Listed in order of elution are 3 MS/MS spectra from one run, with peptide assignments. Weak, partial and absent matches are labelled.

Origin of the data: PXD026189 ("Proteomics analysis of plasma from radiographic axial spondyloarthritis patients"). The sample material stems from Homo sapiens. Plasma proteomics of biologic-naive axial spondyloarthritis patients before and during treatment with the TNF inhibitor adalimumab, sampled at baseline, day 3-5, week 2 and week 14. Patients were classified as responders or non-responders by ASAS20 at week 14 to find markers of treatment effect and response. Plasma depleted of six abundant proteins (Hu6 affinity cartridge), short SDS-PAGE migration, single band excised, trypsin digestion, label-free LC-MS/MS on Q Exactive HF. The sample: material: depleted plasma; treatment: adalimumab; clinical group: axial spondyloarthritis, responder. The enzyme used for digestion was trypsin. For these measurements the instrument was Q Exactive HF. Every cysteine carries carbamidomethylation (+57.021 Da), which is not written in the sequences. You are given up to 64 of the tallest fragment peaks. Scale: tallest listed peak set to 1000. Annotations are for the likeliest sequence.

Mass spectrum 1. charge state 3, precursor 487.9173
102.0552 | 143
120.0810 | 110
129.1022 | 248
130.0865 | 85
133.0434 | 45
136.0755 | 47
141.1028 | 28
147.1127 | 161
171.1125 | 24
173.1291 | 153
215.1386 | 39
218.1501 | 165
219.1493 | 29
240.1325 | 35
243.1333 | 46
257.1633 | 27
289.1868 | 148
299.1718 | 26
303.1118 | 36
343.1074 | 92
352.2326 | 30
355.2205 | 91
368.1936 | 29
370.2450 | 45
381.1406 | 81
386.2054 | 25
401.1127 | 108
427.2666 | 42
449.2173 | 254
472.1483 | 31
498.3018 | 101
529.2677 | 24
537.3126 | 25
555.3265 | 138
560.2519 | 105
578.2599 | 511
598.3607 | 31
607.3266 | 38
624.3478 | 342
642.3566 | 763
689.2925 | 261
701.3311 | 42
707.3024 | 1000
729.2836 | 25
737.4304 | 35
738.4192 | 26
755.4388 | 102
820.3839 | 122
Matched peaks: y6 at 707.30, b7 at 642.36, y5 at 578.26, b7-H2O at 624.35, y6-H2O at 689.29, y4 at 449.22, y1-H2O at 129.10, y2 at 218.15, y1 at 147.11, y3 at 289.19, E immonium at 102.06, b6 at 555.33, y7 at 820.38, b2-H2O++ at 120.08, y5-H2O at 560.25, b8 at 755.44, b5 at 498.30, y1-NH3 at 130.09, int IE at 243.13, C(cam) immonium at 133.04, b3 at 370.25, b4 at 427.27, int IE-CO at 215.14, int CAA at 303.11, b8-H2O at 737.43, b2-NH3 at 240.13, b3-H2O at 352.23, b2 at 257.16, int QLG at 299.17, b8-NH3 at 738.42, b6-H2O at 537.31, int LG at 171.11
Potential peptides:
#1 KQLGAGSIEECAAK - near certain, 99%
PTMs: only the fixed ones
Precursor error: +0.5 ppm

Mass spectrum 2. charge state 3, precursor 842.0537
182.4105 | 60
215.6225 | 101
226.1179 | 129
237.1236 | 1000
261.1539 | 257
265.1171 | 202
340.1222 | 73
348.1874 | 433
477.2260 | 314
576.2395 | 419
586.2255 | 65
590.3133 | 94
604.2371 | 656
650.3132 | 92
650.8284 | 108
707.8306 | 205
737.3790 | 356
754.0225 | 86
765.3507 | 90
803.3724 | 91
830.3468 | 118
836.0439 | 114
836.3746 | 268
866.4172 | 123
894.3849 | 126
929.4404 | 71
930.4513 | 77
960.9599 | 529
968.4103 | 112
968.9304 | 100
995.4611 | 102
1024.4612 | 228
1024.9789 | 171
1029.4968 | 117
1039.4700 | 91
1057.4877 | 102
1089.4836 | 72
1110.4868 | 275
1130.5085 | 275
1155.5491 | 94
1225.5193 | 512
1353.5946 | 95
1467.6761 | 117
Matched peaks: a2 at 237.12, b5 at 604.24, y16++ at 960.96, y10 at 1225.52, y3 at 348.19, a5 at 576.24, y6 at 737.38, y4 at 477.23, y19++ at 1130.51, y9 at 1110.49, parent-NH3+++ at 836.37, y2 at 261.15, b17++ at 1024.46, b12++ at 707.83, b2 at 265.12, b15++ at 894.38, y7 at 866.42, y12 at 1467.68, y17++ at 1029.50, parent-H2O+++ at 836.04, y8 at 995.46, b9 at 1057.49, y11 at 1353.59, y5 at 590.31, b11++ at 650.31, b9-H2O at 1039.47, b13++ at 765.35, int SDH at 340.12, b5-H2O at 586.23
Potential peptides:
#1 TYSDHPEKVNKDDEEFIESNK - near certain, 99%
PTMs: none
Precursor error: -0.3 ppm

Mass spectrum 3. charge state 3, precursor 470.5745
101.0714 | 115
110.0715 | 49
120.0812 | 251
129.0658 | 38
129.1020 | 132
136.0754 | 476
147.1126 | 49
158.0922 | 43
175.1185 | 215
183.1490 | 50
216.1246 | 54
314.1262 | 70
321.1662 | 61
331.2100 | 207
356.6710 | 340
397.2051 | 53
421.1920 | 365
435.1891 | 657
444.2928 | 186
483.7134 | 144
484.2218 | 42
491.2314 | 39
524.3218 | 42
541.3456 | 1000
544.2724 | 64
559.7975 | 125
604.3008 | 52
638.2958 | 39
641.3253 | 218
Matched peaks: no assignments
Potential peptides: unassigned